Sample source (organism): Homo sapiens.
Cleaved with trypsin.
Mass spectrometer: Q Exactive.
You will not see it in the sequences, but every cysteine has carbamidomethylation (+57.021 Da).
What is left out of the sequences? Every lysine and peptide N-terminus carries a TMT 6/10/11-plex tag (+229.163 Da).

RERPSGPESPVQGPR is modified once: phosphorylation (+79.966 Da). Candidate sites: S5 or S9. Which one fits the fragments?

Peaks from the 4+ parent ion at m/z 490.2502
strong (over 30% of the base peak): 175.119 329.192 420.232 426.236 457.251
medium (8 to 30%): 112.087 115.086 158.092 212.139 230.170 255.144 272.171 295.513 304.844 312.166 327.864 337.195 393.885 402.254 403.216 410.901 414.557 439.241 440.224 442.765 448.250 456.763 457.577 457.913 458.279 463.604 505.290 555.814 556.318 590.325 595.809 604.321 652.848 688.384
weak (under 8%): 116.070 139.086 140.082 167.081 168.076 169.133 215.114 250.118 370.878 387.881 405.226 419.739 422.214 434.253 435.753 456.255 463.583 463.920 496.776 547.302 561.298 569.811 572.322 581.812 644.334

The observation of b6(3+) at 304.844, b7(3+) at 337.195 and b6(2+) at 456.763 is consistent with S9 and inconsistent with S5. The modification sits at S9, so the peptide is RERPSGPES(+79.97)PVQGPR.

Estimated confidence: very strong, 99%
Matched peaks:
ion	m/z
y1	175.119
y2	272.171
y3	329.192
y4	457.251
y5	556.318
b6(2+)	456.763
b6(3+)	304.844
b7(2+)	505.290
b7(3+)	337.195
b8(2+)	569.811
y1-NH3	158.092
y2-NH3	255.144
y3-NH3	312.166
y4-H2O	439.241
y4-NH3	440.224
b5-NH3(2+)	419.739
b6-NH3(2+)	448.250
b7-NH3(2+)	496.776
b8-NH3(2+)	561.298
b9-H3PO4(2+)	604.321
b10-H3PO4(2+)	652.848
Imm-R-NH3	112.087
tag ion	230.170